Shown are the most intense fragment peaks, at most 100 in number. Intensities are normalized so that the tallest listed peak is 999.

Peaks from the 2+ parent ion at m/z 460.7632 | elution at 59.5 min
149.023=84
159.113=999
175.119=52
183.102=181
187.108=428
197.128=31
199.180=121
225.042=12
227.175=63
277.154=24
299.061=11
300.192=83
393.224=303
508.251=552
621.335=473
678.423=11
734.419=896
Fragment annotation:
159.113	a2
175.119	y1
187.108	b2
199.180	internal LL-CO
227.175	internal LL
300.192	b3
393.224	y3
508.251	y4
621.335	y5
734.419	y6
Top candidate: SVLLDAFR [firm]
PTMs: none | Chemical formula: C42H69N11O12 | Calculated mass: 919.5127 Da | Precursor error: -0.9 ppm | Cleavages seen: 5 of 7 | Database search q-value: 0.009 | Residues whose order the peaks leave open: S1-V2, A6-F7

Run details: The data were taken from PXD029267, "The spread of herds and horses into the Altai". Conditions of this sample: organism: Homo sapiens; material: dental calculus (ancient). The protein sample was treated with trypsin for digestion. The instrument in this experiment was Q Exactive HF.